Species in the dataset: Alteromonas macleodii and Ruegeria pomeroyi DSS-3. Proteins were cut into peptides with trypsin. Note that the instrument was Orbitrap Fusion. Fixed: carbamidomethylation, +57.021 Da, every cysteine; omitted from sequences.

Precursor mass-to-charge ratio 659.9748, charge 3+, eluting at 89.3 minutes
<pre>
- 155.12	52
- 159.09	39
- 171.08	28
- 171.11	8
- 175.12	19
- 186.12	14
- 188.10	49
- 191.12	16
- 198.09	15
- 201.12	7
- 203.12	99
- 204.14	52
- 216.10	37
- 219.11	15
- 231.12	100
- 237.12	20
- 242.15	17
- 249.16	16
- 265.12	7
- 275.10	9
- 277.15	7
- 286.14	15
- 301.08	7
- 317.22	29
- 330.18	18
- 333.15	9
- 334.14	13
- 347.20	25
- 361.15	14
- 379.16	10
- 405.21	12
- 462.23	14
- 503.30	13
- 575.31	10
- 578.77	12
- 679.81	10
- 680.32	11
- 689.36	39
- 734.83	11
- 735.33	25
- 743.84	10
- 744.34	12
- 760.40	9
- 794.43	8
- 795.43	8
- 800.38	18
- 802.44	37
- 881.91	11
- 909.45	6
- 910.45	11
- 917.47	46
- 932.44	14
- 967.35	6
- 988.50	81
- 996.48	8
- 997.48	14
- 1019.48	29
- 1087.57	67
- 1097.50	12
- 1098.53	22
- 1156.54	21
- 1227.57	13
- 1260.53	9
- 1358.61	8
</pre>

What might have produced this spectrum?
NTYLQMAHSGDQEWLGK
P(correct): 0.99

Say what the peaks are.
204.14 → y2
317.22 → y3
503.30 → y4
760.40 → y6
932.44 → y8
1019.48 → y9
1156.54 → y10
578.77 → y10++
1227.57 → y11
1358.61 → y12
679.81 → y12++
743.84 → y13++
800.38 → y14++
881.91 → y15++
216.10 → b2
379.16 → b3
186.12 → y2-H2O
734.83 → y13-H2O++
735.33 → y13-NH3++
198.09 → b2-H2O
361.15 → b3-H2O
188.10 → a2
405.21 → int. YLQ
159.09 → imm(W)
744.34 → y13++ isotope

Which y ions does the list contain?
y2, y3, y4, y6, y8, y9, y10, y11, y12, y13, y14 and y15.

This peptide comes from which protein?
Membrane protein, putative (SPO2963, Q5LP85, Ruegeria pomeroyi), residues 225 to 241.